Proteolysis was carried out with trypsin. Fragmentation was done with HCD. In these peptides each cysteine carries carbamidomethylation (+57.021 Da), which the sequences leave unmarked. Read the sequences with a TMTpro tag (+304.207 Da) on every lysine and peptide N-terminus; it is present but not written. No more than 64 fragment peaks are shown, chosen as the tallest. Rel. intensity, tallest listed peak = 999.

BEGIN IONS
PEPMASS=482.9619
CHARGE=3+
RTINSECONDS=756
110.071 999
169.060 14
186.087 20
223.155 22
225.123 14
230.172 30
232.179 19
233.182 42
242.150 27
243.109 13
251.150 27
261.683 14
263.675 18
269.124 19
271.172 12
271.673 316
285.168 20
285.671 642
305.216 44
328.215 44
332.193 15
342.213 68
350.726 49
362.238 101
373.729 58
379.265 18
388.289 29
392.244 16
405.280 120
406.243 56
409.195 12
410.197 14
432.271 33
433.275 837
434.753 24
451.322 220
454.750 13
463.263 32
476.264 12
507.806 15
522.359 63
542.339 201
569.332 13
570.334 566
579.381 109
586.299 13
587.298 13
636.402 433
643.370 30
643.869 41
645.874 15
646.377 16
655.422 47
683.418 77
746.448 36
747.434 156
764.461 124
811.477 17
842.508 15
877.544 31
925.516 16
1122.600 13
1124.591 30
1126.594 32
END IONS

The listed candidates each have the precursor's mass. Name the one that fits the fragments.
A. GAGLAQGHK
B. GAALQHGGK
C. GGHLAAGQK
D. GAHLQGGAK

Chosen: D (GAHLQGGAK). Counting the matched b and y ions gives 4 for A, 4 for B, 7 for C and 19 for D.

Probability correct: 0.99
Peak labels: y(1) +K = 451.322 | y(2) +A = 522.359 | y(2) 2+ = 261.683 | y(3) +G = 579.381 | y(4) +G = 636.402 | y(5) +Q = 764.461 | y(6) +L = 877.544 | y(7) 2+ +H = 507.806 | b(1) +G = 362.238 | b(2) +A = 433.275 | b(3) +H = 570.334 | b(3) 2+ = 285.671 | b(4) +L = 683.418 | b(4) 2+ = 342.213 | b(5) +Q = 811.477 | b(5) 2+ = 406.243 | b(6) 2+ +G = 434.753 | b(7) +G = 925.516 | b(7) 2+ = 463.263 | y(5)-NH3 = 747.434 | b(7)-NH3 2+ = 454.750 | a(2) = 405.280 | a(3) = 542.339 | a(4) = 655.422 | int(QG) = 186.087 | int(HL-CO) = 223.155 | int(LQ) = 242.150 | int(QGG) = 243.109 | int(HL) = 251.150 | immonium H = 110.071 | whole tag = 305.216